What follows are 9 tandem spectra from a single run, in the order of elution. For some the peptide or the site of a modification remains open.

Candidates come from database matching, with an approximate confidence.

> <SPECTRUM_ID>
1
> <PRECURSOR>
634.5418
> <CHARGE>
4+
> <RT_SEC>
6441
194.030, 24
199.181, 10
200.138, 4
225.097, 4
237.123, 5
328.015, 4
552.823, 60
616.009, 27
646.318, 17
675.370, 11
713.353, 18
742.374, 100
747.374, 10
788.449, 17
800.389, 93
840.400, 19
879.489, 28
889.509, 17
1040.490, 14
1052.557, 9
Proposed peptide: INDQGRYYMTYDNVSGDHSGLK selected as M+2 (0.55)
Fragment matches: y7 713.353; y8 800.389; a2 200.138

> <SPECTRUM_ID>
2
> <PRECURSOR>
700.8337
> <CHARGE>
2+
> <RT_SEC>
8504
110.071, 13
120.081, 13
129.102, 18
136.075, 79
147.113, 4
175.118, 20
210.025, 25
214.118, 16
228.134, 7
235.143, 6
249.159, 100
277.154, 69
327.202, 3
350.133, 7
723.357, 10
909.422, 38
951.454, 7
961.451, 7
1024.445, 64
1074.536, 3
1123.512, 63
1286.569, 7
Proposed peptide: IYVDGEQYAWR selected as M+1 (0.95)
Mods: none
Elemental formula: C65H90N16O19
Theoretical neutral mass: 1398.6568 Da
Bonds covered: 6 of 10
Species: Pseudomonas putida
Stretches of unproven order: G5-E6, Q7-W10
Fragment matches: y1 175.118; y5 723.357; y7 909.422; y8 1024.445; y9 1123.512; y10 1286.569; b2 277.154; a2 249.159; imm(Y) 136.075

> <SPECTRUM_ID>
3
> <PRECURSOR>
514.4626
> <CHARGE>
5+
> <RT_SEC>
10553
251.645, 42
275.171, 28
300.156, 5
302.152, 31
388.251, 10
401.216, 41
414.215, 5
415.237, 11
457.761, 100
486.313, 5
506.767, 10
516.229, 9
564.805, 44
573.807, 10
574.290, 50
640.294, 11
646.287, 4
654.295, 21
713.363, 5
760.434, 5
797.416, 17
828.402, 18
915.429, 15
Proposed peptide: IYHIDRGYEC(+57.02)IEEKLQMLGAK selected as M+2 (0.90)
Mods: carbamidomethylation on C10
Elemental formula: C113H180N30O34S2
Theoretical neutral mass: 2565.2720 Da
Bonds covered: 7 of 20
Species: Pseudomonas putida
Stretches of unproven order: I1-H3, I4-E9, E12-K14, L15-M17, G19-K21
Fragment matches: y3 275.171; y4 388.251; y7 760.434; y10(2+) 573.807; b3 414.215; b9(2+) 574.290; b10(2+) 654.295; y10-H2O(2+) 564.805; internal MLG 302.152

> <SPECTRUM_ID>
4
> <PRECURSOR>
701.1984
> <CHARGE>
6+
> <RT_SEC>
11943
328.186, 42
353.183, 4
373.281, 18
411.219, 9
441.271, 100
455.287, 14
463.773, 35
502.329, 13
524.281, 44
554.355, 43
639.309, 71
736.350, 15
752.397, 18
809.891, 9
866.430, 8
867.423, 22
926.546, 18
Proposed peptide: GHQAAKLDPLGLWQRPAPVDLSINHYGLTNADLDTTFR selected as M+1 (0.50)
Fragment matches: y4 524.281; y5 639.309; y6 752.397; y7 867.423; b8(2+) 411.219; internal VDL 328.186

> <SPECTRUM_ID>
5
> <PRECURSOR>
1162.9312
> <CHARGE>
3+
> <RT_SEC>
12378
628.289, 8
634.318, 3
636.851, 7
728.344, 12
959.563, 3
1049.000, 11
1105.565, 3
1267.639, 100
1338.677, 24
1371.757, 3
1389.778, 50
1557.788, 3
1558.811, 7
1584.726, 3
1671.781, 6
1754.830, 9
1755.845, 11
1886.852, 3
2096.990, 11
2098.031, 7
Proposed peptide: APVYPLKGYSLTVPITNSDMAPTSTILDETYK selected as M+1 (0.60)
Fragment matches: y11 1267.639; y11(2+) 634.318; y12 1338.677; y14 1584.726; y15 1671.781; y17 1886.852; y19 2096.990; y19(2+) 1049.000; b13 1389.778; b12-H2O(2+) 636.851; b13-H2O 1371.757; internal PITNSD 628.289

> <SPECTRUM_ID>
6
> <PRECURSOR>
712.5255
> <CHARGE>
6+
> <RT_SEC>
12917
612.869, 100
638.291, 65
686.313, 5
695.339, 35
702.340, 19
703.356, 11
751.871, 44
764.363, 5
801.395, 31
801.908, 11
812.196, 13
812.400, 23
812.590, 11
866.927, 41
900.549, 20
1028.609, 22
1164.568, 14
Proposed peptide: VINQDEQLFGKVDHLLETGANDVMVVKPC(+57.02)AGSLDDRER selected as M+2 (0.55)
Fragment matches: y11(2+) 638.291; y12(2+) 702.340; y13(2+) 751.871; y14(2+) 801.395; y15(2+) 866.927; b14(2+) 812.400

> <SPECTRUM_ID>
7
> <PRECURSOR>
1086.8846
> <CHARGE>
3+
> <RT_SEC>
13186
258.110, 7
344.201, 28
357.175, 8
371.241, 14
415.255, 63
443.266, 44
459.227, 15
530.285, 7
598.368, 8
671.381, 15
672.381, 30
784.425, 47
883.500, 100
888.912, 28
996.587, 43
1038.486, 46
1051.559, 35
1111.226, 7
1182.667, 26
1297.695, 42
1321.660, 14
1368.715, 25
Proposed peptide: AGEVLFSPSHHQVNASDLADWIVADNLPVR selected as M+1 (0.90)
Mods: none
Elemental formula: C145H221N41O45
Theoretical neutral mass: 3256.6265 Da
Bonds covered: 11 of 29
Species: Pseudomonas putida
Stretches of unproven order: A1-E3, L5-D17, A24-D25, N26-L27, P28-R30
Fragment matches: y3 371.241; y5 598.368; y7 784.425; y8 883.500; y9 996.587; y10 1182.667; y11 1297.695; y12 1368.715; b3 258.110; b4 357.175; b17(2+) 888.912; b20(2+) 1038.486; b25-H2O(2+) 1321.660

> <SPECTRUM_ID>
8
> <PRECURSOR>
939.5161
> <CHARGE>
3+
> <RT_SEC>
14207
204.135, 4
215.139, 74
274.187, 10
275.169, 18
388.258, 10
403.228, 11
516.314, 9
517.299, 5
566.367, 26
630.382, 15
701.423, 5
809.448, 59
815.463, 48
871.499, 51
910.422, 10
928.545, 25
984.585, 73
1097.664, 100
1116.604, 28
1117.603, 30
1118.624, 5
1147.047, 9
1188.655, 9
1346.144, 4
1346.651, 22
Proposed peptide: NEPNKLLPENLNDNIIINQLLEVR selected as M+1 (0.85)
Mods: none
Elemental formula: C123H207N35O40
Theoretical neutral mass: 2814.5240 Da
Bonds covered: 7 of 23
Species: Pseudomonas putida
Stretches of unproven order: N1-L7, P8-I15, N18-L20, V23-R24
Fragment matches: y2 274.187; y3 403.228; y4 516.314; y7 871.499; y8 984.585; y9 1097.664; b7 809.448; internal PNKLL 566.367

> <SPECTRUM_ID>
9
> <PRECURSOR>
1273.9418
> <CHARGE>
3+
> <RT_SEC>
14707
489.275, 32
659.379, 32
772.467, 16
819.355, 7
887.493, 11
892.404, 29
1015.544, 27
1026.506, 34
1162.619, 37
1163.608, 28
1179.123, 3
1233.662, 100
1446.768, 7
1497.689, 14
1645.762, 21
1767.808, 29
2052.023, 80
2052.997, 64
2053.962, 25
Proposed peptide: EDQKIDYPFDFVQAAPYDTENVAFQDLGLGTGVR selected as M+1 (0.90)
Mods: none
Elemental formula: C172H252N42O57
Theoretical neutral mass: 3817.8111 Da
Bonds covered: 11 of 33
Species: Pseudomonas putida
Stretches of unproven order: E1-Y7, P8-V12, Q13-A15, P16-E20, N21-V22, G28-L29, G30-R34
Fragment matches: y5 489.275; y7 659.379; y8 772.467; y9 887.493; y10 1015.544; y11 1162.619; y12 1233.662; y14 1446.768; y19 2052.023; y19(2+) 1026.506; b7 892.404; b12 1497.689; b15 1767.808

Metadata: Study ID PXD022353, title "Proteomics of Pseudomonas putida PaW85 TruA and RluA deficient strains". Source species: Pseudomonas putida KT2440. The sample: strain: PaW85 (KT2440 isogenic); material: whole cells; genotype: wild type; medium: M9 glucose + casamino acids; time: mid-log phase. The peptides come from proteins digested with trypsin. Acquisition was done on LTQ Orbitrap XL.